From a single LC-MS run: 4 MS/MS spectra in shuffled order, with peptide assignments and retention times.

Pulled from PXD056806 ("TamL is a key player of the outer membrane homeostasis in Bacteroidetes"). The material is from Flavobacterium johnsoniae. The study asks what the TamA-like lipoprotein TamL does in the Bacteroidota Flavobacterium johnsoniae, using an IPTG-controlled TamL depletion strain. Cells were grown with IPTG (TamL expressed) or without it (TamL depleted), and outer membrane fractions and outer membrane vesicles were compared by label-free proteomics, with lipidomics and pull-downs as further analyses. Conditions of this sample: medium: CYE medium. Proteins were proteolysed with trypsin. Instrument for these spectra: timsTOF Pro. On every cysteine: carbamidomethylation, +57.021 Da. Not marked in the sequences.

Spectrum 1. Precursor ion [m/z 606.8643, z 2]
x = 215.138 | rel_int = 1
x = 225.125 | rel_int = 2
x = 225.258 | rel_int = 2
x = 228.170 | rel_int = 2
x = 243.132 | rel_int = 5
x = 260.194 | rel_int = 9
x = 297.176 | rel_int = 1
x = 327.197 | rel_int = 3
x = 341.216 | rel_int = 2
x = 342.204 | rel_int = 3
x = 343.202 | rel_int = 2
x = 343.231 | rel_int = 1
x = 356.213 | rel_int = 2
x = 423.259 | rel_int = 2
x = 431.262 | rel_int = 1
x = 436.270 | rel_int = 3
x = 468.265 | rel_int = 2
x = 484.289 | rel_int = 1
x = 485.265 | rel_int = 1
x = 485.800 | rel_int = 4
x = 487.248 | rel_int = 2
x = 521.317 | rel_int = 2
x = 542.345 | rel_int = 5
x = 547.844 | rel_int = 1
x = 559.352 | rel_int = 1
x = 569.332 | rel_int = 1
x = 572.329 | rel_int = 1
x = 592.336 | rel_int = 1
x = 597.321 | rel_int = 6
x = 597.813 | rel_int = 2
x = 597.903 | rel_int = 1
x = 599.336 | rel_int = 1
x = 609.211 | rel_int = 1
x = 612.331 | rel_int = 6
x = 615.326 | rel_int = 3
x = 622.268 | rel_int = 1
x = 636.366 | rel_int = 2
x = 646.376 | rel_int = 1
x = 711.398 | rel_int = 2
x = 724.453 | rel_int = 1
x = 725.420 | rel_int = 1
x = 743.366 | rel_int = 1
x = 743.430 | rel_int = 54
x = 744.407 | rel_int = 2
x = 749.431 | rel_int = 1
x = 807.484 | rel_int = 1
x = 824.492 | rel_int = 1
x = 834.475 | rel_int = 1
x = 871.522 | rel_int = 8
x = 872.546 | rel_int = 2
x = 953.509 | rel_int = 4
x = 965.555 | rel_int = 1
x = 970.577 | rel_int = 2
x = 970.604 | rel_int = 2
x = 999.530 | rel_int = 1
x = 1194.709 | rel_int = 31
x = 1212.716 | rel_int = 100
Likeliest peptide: ELVKPSGLELK
Certainty: very strong
Fragment assignments:
260.19  y2
559.35  y5
646.38  y6
743.43  y7
871.52  y8
436.27  y8++
970.60  y9
485.80  y9++
542.35  y10++
243.13  b2
342.20  b3
711.40  b7
824.49  b8
725.42  y7-H2O
225.13  b2-H2O
636.37  b6-H2O
468.27  b9-H2O++
215.14  a2
1212.72  precursor
597.32  PSGLEL internal
Recorded at 54.6 min

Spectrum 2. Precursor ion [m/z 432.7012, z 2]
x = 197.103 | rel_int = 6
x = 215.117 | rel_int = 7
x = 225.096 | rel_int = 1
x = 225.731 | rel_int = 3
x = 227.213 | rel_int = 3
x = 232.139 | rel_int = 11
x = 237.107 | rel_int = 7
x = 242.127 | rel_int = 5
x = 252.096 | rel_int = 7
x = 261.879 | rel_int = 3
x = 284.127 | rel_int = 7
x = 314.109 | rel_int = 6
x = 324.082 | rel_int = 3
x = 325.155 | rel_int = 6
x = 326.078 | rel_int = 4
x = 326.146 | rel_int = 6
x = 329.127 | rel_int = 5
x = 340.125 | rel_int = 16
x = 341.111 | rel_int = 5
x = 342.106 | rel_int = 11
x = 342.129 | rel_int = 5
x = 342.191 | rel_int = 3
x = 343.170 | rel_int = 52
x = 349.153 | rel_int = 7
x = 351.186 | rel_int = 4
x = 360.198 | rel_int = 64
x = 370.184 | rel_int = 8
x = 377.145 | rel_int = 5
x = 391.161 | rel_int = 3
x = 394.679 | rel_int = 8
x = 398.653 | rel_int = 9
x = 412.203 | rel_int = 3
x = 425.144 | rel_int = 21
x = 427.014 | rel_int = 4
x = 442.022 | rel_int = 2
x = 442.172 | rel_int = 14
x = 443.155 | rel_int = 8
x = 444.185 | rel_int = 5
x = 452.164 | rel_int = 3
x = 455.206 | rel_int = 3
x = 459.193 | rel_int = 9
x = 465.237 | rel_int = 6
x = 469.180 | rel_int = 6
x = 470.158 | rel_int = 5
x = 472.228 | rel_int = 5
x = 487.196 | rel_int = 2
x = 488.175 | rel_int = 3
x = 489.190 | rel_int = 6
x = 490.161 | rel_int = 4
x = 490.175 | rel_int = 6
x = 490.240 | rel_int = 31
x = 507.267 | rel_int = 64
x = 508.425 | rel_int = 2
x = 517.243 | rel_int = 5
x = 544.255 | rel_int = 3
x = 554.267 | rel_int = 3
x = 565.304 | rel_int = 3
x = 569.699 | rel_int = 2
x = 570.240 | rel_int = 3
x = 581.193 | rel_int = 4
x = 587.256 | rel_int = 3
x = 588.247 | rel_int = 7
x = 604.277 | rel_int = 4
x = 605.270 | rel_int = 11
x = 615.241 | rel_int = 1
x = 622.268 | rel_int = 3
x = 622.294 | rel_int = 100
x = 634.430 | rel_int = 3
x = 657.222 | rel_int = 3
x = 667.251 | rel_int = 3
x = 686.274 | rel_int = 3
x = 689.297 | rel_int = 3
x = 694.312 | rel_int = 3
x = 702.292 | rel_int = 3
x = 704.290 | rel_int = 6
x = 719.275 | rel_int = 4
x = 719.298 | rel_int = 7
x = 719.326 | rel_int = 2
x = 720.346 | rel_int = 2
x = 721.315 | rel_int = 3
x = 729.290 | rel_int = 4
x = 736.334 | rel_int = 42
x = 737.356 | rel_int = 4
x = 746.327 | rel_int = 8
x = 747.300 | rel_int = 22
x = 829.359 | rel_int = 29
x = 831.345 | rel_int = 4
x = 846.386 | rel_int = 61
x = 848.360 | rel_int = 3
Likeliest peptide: QNDFQGR
Certainty: very strong
Fragment assignments:
232.14  y2
360.20  y3
507.27  y4
622.29  y5
736.33  y6
342.19  y3-H2O
343.17  y3-NH3
490.24  y4-NH3
604.28  y5-H2O
605.27  y5-NH3
225.10  b2-H2O
340.13  b3-H2O
341.11  b3-NH3
487.20  b4-H2O
488.18  b4-NH3
377.15  NDF internal
391.16  DFQ internal
Recorded at 7.9 min

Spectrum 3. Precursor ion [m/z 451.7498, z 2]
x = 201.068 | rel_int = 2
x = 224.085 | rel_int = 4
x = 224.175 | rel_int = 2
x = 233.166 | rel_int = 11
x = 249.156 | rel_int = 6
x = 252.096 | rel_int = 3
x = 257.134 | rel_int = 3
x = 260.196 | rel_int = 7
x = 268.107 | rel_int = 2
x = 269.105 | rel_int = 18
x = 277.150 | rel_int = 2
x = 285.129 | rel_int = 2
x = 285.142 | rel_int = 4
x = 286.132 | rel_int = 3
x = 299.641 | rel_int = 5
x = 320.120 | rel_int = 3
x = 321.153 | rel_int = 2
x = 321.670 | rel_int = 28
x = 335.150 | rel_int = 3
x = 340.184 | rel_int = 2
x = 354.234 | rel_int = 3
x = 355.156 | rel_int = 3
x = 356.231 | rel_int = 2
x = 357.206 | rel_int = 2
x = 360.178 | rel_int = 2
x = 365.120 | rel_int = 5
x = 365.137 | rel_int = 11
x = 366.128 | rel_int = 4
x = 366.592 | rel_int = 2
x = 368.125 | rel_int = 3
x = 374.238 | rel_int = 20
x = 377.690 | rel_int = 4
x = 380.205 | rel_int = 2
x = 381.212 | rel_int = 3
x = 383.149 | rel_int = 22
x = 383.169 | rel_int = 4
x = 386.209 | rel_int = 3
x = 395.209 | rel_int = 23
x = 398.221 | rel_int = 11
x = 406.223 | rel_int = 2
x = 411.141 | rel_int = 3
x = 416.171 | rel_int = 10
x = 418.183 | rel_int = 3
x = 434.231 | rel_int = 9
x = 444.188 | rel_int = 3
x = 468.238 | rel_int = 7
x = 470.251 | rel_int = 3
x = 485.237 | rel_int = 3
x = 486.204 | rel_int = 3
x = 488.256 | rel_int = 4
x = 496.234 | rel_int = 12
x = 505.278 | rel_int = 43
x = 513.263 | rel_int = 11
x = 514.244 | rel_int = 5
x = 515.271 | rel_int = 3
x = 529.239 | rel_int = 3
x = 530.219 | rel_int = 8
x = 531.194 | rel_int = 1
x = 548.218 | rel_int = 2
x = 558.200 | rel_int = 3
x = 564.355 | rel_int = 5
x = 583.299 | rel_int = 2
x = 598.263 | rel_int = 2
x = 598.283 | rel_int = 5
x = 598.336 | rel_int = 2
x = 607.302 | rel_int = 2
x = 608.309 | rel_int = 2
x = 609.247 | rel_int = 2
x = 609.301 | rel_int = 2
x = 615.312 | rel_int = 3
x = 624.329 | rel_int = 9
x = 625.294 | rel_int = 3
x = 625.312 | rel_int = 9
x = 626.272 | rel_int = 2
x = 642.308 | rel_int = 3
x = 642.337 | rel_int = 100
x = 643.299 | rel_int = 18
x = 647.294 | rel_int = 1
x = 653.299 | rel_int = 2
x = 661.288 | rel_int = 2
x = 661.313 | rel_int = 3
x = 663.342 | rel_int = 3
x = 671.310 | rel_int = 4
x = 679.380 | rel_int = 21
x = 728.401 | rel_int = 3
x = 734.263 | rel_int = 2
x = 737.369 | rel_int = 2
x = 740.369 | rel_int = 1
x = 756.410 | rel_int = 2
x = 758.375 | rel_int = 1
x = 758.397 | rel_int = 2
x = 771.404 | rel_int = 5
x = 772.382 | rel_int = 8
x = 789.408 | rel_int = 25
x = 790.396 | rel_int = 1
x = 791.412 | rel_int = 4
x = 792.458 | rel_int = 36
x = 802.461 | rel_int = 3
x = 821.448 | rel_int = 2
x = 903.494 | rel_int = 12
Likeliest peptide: LFHMNLK
Certainty: very strong
Fragment assignments:
260.20  y2
374.24  y3
505.28  y4
642.34  y5
321.67  y5++
789.41  y6
395.21  y6++
398.22  b3
643.30  b5
356.23  y3-H2O
488.26  y4-NH3
625.31  y5-NH3
772.38  y6-NH3
380.21  b3-H2O
625.29  b5-H2O
626.27  b5-NH3
233.17  a2
269.11  HM internal
383.15  HMN internal
416.17  FHM internal
496.23  HMNL internal
530.22  FHMN internal
Recorded at 40.1 min

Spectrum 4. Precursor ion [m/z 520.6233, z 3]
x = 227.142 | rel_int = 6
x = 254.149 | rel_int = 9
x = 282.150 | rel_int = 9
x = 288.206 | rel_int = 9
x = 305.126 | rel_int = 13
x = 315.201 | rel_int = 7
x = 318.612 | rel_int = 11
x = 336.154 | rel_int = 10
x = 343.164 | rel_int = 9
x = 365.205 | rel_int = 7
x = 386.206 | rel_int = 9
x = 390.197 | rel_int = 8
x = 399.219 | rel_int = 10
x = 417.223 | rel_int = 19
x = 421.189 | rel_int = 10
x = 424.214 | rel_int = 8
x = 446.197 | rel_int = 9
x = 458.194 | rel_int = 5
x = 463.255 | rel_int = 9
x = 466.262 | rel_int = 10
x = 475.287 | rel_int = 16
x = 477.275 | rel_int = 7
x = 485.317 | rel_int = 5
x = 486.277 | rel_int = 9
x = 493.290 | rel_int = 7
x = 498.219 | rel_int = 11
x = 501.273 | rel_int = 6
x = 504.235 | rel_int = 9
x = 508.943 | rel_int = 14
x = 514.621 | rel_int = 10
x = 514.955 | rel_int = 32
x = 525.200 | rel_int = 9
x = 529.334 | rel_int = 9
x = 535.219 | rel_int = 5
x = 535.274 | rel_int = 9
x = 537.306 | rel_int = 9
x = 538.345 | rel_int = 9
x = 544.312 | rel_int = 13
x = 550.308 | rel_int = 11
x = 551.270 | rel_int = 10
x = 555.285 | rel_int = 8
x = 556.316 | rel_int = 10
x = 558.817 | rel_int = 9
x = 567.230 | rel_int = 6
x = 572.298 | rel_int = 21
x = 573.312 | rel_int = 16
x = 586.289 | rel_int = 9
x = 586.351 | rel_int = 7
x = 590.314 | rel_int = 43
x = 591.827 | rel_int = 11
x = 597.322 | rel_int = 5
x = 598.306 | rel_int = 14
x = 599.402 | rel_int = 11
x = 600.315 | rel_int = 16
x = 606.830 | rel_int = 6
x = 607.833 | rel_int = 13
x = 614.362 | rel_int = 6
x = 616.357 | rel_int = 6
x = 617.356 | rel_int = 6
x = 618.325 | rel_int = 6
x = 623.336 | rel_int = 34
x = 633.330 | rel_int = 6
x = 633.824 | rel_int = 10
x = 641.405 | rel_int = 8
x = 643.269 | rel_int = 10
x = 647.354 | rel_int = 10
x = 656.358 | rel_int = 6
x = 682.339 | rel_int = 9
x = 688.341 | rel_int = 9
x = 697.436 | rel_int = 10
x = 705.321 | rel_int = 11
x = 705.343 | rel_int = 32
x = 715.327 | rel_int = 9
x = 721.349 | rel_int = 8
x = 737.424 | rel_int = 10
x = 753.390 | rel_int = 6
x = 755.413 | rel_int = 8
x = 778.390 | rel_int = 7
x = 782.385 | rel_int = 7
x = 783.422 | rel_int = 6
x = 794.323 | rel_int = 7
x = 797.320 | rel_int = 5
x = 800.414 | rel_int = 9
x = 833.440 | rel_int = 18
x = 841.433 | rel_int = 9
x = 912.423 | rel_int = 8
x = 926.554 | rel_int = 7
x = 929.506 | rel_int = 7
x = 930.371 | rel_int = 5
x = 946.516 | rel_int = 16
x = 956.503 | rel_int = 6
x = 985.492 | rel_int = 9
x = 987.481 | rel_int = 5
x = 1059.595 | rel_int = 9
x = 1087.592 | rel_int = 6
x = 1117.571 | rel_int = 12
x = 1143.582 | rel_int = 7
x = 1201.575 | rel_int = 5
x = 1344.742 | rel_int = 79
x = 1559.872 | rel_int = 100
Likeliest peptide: SKVEGLIKDN[Deamidated]NLTK
Certainty: strong
Fragment assignments:
475.29  y4
590.31  y5
705.34  y6
833.44  y7
417.22  y7++
946.52  y8
1059.60  y9
558.82  y10++
623.34  y11++
1344.74  y12
315.20  b3
501.27  b5
614.36  b6
600.32  b11++
572.30  y5-H2O
929.51  y8-NH3
550.31  y10-NH3++
597.32  b6-NH3
477.28  b9-NH3++
514.62  precursor-H2O+++
514.96  precursor-NH3+++
1559.87  precursor
343.16  N[Deamidated]NL internal
Recorded at 28.2 min